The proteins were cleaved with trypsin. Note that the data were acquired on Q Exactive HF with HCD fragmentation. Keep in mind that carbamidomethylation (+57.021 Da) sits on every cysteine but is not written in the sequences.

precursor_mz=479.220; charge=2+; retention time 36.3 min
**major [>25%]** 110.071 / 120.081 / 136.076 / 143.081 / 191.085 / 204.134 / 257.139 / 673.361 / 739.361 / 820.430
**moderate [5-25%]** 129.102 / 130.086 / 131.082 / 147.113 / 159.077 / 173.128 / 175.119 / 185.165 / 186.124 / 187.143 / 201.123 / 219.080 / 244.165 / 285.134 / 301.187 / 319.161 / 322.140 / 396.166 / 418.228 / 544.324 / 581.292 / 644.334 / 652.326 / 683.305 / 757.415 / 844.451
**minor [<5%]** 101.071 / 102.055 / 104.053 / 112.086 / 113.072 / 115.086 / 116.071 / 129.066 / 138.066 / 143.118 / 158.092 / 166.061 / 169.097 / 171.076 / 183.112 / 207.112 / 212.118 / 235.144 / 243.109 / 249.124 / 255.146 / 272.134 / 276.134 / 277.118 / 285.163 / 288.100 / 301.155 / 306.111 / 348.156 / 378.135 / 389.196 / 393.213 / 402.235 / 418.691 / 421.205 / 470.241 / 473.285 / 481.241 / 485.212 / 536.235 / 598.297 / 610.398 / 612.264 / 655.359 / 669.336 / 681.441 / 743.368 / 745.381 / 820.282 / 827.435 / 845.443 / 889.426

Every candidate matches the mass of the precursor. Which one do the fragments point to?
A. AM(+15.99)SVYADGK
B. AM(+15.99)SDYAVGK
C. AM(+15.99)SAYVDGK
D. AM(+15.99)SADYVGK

Candidate C. Looking at matched b and y ions, we get 7 for A, 6 for B, 9 for C and 7 for D.

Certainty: 99%
Labelled peaks: 147.11: y1; 204.13: y2; 319.16: y3; 418.23: y4; 581.29: y5; 652.33: y6; 739.36: y7; 219.08: b2; 306.11: b3; 129.10: y1-H2O; 130.09: y1-NH3; 186.12: y2-H2O; 288.10: b3-H2O; 191.09: a2; 322.14: internal SAY; 421.21: internal SAYV; 104.05: imm. M; 136.08: imm. Y
Likely also present: HFEALANR [z=2] - 175.12: y1; 285.13: b2; 473.29: y4; 485.21: b4; 598.30: b5; 669.34: b6; 673.36: y6; 820.43: y7